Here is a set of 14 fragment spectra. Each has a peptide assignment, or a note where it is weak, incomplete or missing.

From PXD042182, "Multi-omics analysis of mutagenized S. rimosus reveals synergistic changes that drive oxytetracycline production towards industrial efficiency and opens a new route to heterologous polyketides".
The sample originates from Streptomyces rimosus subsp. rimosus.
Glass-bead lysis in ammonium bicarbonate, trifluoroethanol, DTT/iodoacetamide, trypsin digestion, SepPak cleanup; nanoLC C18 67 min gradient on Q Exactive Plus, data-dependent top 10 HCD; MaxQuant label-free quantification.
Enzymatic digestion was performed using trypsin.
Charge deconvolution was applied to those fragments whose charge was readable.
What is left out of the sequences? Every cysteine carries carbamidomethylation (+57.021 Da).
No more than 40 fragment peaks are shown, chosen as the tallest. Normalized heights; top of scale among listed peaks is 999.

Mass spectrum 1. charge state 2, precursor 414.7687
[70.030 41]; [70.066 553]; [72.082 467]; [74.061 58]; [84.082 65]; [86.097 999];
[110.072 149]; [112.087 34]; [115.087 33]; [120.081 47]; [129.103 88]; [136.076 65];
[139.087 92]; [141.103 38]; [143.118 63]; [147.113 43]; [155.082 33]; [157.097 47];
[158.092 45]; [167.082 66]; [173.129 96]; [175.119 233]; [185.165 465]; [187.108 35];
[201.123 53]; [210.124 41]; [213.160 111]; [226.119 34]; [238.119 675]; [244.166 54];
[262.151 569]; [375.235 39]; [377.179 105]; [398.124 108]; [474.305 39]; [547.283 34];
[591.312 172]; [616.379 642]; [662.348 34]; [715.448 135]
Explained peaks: y(1) at 175.119; y(6) at 616.379; y(7) at 715.448; b(2) at 213.160; y(1)-NH3 at 158.092; a(2) at 185.165; int VG-CO at 129.103; int VG at 157.097; int SV at 187.108; imm V at 72.082; imm L/I at 86.097; imm R-NH3 at 112.087
Match: IVGSVVVR [speculative, 30%]; other [fair, 70%]

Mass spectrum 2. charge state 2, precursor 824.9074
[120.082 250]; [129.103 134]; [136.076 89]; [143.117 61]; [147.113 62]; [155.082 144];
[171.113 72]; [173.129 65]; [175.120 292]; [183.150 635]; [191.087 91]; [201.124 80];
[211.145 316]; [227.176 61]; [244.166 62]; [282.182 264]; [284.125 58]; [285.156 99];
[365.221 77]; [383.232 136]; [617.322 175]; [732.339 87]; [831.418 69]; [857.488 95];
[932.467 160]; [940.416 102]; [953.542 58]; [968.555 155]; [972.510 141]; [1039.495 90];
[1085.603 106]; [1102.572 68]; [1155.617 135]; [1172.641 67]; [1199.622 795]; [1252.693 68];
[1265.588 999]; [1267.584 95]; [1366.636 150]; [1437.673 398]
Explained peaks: y(1) at 175.120; y(7) at 940.416; y(8) at 1039.495; y(10) at 1265.588; y(11) at 1366.636; y(12) at 1437.673; b(2) at 211.145; b(3) at 282.182; b(4) at 383.232; b(4)-H2O at 365.221; a(2) at 183.150; imm Y at 136.076
Match: PIATPEVYNEMLDR with an M+1 precursor [good, 90%]
Cleavages seen: 6 of 13 | Residues the ladder does not order: P1-I2, P5-E6, Y8-D13

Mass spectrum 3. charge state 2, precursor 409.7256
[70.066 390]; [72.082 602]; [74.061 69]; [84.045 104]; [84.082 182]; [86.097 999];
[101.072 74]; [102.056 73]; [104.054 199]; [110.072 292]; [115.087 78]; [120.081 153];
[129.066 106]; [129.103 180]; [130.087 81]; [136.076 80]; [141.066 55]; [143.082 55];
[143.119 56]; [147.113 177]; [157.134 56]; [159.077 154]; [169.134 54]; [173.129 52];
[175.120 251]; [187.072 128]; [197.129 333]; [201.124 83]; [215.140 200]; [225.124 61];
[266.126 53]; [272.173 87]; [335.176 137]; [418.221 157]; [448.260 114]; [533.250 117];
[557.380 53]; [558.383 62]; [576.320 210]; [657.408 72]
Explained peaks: y(1) at 147.113; y(3) at 335.176; y(4) at 448.260; y(6) at 576.320; y(1)-H2O at 129.103; y(1)-NH3 at 130.087; b(2)-H2O at 225.124; a(1) at 102.056; a(2) at 215.140; imm E-H2O at 84.045; imm K-NH3 at 84.082; imm L/I at 86.097; imm M at 104.054
Match: EIGALGMK [fair, 80%]; other [speculative, 20%]

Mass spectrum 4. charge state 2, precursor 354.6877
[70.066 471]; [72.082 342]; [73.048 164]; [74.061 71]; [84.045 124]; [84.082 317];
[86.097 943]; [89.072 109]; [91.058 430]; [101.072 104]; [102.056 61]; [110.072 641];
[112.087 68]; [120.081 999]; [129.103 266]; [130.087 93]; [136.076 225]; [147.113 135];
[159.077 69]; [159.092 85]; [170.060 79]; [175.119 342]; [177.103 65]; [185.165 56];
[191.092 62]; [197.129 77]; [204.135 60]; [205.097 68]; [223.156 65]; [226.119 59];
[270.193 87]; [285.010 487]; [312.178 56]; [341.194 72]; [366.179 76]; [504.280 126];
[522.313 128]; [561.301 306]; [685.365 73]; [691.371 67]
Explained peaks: no assignments
Match: unassigned

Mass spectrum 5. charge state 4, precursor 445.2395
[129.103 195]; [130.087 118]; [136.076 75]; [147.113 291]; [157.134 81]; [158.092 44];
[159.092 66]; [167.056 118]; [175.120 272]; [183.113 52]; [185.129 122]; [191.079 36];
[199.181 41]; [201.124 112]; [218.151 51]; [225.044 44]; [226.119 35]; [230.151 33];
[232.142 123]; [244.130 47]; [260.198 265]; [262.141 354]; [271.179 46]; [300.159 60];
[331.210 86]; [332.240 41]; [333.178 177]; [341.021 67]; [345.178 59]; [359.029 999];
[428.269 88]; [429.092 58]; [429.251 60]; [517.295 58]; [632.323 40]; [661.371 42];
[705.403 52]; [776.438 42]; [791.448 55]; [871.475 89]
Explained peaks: no assignments
Match: no confident match

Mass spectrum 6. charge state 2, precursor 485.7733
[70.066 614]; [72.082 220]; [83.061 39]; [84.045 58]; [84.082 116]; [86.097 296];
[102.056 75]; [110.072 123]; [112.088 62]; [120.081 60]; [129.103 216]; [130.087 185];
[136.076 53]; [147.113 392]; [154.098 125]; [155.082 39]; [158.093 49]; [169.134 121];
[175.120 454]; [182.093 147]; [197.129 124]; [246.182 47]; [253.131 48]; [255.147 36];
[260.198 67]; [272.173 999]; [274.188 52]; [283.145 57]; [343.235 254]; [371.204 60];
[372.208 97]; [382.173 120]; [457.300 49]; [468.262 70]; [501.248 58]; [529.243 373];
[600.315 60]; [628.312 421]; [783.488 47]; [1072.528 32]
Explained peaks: no assignments
Match: none found

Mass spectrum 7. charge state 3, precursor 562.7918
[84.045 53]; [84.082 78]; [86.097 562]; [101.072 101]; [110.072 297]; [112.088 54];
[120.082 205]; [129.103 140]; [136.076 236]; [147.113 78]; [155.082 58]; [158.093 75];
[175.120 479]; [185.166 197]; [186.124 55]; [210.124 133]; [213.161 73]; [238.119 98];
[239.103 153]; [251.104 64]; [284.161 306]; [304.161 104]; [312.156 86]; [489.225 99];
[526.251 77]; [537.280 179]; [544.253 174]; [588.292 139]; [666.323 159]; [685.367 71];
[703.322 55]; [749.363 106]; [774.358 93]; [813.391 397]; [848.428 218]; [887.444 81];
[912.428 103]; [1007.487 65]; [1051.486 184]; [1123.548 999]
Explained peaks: no assignments
Match: unknown

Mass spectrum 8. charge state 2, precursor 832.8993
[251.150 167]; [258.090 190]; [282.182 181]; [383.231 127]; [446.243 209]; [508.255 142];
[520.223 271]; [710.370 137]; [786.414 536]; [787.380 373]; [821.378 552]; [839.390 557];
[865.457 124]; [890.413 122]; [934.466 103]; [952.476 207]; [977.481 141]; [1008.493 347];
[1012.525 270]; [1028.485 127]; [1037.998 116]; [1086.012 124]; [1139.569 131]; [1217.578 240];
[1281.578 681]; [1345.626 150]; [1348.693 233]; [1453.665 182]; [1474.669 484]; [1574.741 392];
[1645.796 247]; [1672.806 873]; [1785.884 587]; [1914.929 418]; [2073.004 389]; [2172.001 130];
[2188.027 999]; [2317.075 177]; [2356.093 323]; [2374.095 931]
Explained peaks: no assignments
Match: no confident match

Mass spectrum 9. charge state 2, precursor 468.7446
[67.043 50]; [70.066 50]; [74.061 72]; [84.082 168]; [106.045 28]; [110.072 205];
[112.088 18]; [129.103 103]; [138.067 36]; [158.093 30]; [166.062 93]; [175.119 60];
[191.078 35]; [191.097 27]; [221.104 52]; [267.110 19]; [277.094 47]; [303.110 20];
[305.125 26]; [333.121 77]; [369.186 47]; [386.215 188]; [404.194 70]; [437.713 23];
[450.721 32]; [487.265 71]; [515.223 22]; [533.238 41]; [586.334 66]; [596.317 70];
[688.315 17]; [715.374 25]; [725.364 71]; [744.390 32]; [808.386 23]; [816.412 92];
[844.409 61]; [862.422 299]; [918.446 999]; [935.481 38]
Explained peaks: y(8) at 808.386; y(1)-H2O at 129.103; y(8)-CH4SO at 744.390; imm K-NH3 at 84.082
Match: KALSM[Oxidation]GADK [tentative, 50%]; other [tentative, 50%]

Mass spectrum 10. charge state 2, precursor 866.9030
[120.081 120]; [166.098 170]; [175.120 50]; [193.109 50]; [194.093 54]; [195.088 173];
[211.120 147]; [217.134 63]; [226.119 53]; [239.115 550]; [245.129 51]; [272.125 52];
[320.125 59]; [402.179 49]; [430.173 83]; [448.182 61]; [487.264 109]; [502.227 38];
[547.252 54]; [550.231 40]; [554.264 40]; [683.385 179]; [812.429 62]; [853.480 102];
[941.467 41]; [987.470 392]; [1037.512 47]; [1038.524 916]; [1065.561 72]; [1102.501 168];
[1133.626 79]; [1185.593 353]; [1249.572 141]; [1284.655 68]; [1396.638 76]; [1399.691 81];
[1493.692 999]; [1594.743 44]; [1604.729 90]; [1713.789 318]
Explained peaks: no assignments
Match: not identified

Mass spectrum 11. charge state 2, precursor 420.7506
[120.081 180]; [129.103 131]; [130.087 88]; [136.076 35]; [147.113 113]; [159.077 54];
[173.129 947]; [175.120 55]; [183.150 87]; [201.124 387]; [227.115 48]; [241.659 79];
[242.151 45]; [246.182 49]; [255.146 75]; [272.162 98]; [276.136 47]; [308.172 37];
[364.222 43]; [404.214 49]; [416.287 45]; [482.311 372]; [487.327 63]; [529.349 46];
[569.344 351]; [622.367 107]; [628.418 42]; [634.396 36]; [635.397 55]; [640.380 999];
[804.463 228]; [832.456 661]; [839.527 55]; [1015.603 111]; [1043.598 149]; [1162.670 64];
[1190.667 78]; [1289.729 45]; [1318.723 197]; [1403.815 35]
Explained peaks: y(1) at 175.120; y(4) at 482.311; y(4)^2+ at 241.659; y(5) at 569.344; y(6) at 640.380; b(2) at 201.124; b(3) at 272.162; y(2)-NH3 at 255.146; y(6)-H2O at 622.367; a(2) at 173.129; int AS at 159.077
Match: SLASPLPR [fair, 70%]; other [speculative, 30%]

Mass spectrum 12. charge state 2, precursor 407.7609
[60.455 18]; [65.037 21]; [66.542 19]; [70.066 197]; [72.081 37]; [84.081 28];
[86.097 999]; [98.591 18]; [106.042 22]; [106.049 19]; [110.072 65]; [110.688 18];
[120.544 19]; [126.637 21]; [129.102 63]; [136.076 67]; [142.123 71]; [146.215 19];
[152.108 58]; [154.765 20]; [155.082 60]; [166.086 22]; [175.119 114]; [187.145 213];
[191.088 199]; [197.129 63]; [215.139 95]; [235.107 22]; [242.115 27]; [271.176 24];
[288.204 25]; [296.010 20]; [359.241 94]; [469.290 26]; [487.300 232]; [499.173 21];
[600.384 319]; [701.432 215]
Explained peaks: y(1) at 175.119; y(2) at 288.204; y(3) at 359.241; y(4) at 487.300; y(5) at 600.384; y(6) at 701.432; b(2) at 215.139; y(2)-NH3 at 271.176; y(4)-H2O at 469.290; b(2)-H2O at 197.129; a(2) at 187.145; imm L/I at 86.097
Match: LTIQALR [good, 95%]
Mass error: +0.0 ppm | Cleavages seen: 6 of 6 | Protein's organism: Streptomyces rimosus | Residues the ladder does not order: none

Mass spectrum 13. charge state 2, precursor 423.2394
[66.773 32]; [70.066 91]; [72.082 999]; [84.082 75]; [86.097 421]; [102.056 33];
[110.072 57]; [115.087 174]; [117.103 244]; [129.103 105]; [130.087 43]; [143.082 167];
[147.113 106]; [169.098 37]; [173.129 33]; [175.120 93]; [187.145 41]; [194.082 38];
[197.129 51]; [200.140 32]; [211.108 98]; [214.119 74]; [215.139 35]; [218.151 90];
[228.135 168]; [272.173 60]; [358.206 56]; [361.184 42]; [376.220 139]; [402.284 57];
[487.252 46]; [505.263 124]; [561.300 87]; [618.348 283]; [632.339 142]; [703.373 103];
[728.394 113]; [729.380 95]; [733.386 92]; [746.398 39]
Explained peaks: y(1) at 147.113; y(2) at 218.151; y(4) at 376.220; y(5) at 505.263; y(6) at 618.348; b(2) at 228.135; y(1)-H2O at 129.103; y(1)-NH3 at 130.087; y(4)-H2O at 358.206; y(5)-H2O at 487.252; y(7)-H2O at 728.394; y(7)-NH3 at 729.380; b(2)-NH3 at 211.108; a(2) at 200.140; imm V at 72.082; imm K-NH3 at 84.082; imm L/I at 86.097; imm E at 102.056
Match: VQIEGTAK [firm, 99%]
Mass error: -1.4 ppm | Cleavages seen: 5 of 7 | Protein's organism: Streptomyces rimosus | Residues the ladder does not order: V1-Q2, G5-T6

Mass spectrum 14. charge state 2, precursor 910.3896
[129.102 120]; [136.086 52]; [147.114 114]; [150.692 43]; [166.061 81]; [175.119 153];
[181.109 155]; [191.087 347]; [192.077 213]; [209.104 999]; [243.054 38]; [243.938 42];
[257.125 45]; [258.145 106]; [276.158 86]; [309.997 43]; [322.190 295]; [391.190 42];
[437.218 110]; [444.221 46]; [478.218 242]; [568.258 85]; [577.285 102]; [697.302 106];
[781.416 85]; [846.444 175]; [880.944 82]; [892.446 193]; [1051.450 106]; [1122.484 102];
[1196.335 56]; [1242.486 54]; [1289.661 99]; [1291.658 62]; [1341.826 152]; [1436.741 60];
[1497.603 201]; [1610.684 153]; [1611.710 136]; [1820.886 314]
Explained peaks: no assignments
Match: none found